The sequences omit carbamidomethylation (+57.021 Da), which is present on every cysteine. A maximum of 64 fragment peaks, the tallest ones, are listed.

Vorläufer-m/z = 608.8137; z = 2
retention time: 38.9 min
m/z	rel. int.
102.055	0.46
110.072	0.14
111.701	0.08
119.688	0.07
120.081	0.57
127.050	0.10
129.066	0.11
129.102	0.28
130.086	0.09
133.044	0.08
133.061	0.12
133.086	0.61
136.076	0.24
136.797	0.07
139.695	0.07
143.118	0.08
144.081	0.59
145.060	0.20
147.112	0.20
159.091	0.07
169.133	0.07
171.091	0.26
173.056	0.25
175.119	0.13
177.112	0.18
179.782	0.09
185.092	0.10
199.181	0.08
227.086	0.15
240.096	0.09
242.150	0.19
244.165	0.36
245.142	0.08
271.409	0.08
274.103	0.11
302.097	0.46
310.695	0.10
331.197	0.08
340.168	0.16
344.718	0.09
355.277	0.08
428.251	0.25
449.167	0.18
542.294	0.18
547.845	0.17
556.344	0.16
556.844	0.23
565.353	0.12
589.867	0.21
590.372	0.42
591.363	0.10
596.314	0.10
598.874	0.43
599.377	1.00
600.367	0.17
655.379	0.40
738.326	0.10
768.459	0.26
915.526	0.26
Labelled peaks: y1 147.11, y2 244.17, y3 331.20, y4 428.25, y5 542.29, y6 655.38, y7 768.46, y8 915.53, b2 173.06, b3 302.10, b4 449.17, y1-H2O 129.10, y1-NH3 130.09, a2 145.06, a3 274.10, imm. E 102.06, imm. F 120.08
Putative peptide: N(deam)GEFILNPSPK (0.98)
Mods: deamidation on N1; Elemental formula: C55H85N13O18; Calculated monoisotopic mass: 1215.6136 Da; Observed mass: 1215.613 Da; Order taken from the database: N1-G2

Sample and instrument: The protease used was trypsin. How were the spectra acquired? On Q Exactive HF, using HCD.